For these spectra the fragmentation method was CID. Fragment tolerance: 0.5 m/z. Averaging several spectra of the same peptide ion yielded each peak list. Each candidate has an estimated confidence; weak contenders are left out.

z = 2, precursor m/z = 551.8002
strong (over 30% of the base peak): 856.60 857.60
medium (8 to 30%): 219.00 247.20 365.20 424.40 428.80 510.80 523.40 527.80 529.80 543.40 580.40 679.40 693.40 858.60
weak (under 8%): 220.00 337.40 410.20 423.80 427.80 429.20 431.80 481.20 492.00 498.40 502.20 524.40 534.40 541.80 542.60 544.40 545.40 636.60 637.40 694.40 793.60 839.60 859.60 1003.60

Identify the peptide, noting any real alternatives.
VFYGLVNYK
Confidence: 0.99

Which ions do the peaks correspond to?
424.40 y3, 523.40 y4, 636.60 y5, 693.40 y6, 856.60 y7, 428.80 y7^2, 1003.60 y8, 247.20 b2, 410.20 b3, 580.40 b5, 679.40 b6, 793.60 b7, 839.60 y7-17, 219.00 a2, 524.40 y4 M+1, 694.40 y6 M+1, 857.60 y7 M+1

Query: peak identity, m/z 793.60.
m/z 793.60 = b7; the first 7 residues (VFYGLVN), charge 1+.

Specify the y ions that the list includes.
y3, y4, y5, y6, y7 and y8.

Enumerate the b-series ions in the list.
b2, b3, b5, b6 and b7.